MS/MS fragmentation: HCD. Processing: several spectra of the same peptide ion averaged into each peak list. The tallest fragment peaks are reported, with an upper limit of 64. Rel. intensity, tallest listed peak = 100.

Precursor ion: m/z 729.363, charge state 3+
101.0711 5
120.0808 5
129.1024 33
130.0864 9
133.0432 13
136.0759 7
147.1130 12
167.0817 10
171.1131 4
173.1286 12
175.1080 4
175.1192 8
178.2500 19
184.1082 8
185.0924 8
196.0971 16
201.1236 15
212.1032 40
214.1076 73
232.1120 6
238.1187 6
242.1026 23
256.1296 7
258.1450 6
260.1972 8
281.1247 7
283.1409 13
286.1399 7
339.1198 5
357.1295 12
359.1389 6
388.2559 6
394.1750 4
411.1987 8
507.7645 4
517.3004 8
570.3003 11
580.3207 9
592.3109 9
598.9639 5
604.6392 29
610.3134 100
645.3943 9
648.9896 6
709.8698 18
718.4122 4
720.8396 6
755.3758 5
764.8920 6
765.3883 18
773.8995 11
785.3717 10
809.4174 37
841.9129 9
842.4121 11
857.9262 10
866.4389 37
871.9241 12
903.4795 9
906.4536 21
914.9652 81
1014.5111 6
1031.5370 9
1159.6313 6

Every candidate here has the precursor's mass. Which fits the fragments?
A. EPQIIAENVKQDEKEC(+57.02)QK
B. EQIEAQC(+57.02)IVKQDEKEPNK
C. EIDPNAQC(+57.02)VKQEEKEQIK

EIDPNAQC(+57.02)VKQEEKEQIK (C). The number of matched b and y ions is 2 for A, 2 for B and 14 for C.

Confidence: almost certain
Peak identities:
- immonium Q, 101.0711
- y1-H2O, 129.1024
- y1-NH3, 130.0864
- immonium C(cam), 133.0432
- y1, 147.1130
- y2, 260.1972
- internal PNA, 283.1409
- y3, 388.2559
- internal PNAQ, 411.1987
- y8-NH3 2+, 507.7645
- y4, 517.3004
- y9 2+, 580.3207
- y15 3+, 610.3134
- y5, 645.3943
- y11 2+, 709.8698
- y12-H2O 2+, 764.8920
- y12-NH3 2+, 765.3883
- y12 2+, 773.8995
- y13 2+, 809.4174
- y14-NH3 2+, 857.9262
- y14 2+, 866.4389
- y7, 903.4795
- y15-NH3 2+, 906.4536
- y15 2+, 914.9652
- y8-NH3, 1014.5111
- y8, 1031.5370
- y9, 1159.6313